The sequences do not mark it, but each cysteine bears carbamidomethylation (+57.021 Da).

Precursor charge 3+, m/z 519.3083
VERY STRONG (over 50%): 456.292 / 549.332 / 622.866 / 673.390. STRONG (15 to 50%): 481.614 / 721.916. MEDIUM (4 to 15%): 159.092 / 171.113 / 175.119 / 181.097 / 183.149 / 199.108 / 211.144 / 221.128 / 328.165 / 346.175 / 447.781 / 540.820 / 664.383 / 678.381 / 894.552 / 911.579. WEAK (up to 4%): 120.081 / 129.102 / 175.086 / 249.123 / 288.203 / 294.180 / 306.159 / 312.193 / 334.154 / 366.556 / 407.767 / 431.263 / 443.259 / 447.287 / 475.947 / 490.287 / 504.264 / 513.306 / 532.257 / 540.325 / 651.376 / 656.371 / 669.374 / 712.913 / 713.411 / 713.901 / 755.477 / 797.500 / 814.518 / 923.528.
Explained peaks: Imm-F (120.081) | Imm-W (159.092) | int(GL) (171.113) | y1 (175.119) | int(PT-H2O) (181.097) | a2 (183.149) | int(PT) (199.108) | b2 (211.144) | int(TF-CO) (221.128) | int(TF) (249.123) | y2 (288.203) | b3-H2O (294.180) | int(FW-CO) (306.159) | b3 (312.193) | int(PTF-H2O) (328.165) | int(FW) (334.154) | int(PTF) (346.175) | y7++ (407.767) | y8-H2O++ (447.287) | y8-NH3++ (447.781) | y8++ (456.292) | y12+++ (481.614) | precursor-H2O+++ (513.306) | int(PTFW) (532.257) | y9-H2O++ (540.325) | y9-NH3++ (540.820) | y9++ (549.332) | y10++ (622.866) | y11-H2O++ (664.383) | y11++ (673.390) | y12-H2O++ (712.913) | y12-H2O++ 13C (713.411) | y12++ (721.916) | y7-NH3 (797.500) | y7 (814.518) | y8-NH3 (894.552) | y8 (911.579)
Candidate: LPTFWPSGLLRLR (confidence 0.99)
Mods: none
Chemical formula: C75H118N20O16
Theoretical neutral mass: 1554.9035 Da
Mass error: -0.3 ppm
Bond coverage: 8 of 12

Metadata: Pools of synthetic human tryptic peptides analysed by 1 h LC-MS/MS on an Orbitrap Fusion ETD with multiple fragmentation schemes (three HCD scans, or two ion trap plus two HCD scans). Conditions of this sample: run type: standard. Precursors were fragmented using HCD. Sample: chemically synthesised peptides.